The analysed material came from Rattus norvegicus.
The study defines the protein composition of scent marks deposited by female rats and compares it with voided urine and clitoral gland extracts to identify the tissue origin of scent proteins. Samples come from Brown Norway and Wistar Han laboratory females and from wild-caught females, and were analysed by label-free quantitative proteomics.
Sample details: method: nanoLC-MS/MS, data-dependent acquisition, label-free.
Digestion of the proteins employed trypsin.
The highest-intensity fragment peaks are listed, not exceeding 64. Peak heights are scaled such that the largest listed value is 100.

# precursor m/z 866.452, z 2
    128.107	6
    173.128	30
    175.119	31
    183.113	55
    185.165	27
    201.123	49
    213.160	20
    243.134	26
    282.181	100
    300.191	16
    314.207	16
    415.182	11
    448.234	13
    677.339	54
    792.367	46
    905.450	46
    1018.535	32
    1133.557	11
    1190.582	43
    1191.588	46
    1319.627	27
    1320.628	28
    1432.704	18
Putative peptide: VTVLEGDILDTQC[Carbamidomethyl]LR - 99%
PTMs: carbamidomethylation on C13
Molecular formula: C73H126N20O26S
Theoretical neutral mass: 1730.8873 Da
Share of listed intensity explained: 99%
Taxon: Rattus norvegicus
Order taken from the database: V1-T2, T11-Q12, C13-L14
Interpreted peaks:
y1 +R: 175.119
y3 +C[Carbamidomethyl]L: 448.234
y5 +TQ: 677.339
y6 +D: 792.367
y7 +L: 905.450
y8 +I: 1018.535
y9 +D: 1133.557
y10 +G: 1190.582
y11 +E: 1319.627
y12 +L: 1432.704
b2 +VT: 201.123
b3 +V: 300.191
b2-H2O: 183.113
b3-H2O: 282.181
a2: 173.128
VL-CO internal: 185.165
VL internal: 213.160
LE internal: 243.134
TVL internal: 314.207
LEGD internal: 415.182
y10 isotope: 1191.588
y11 isotope: 1320.628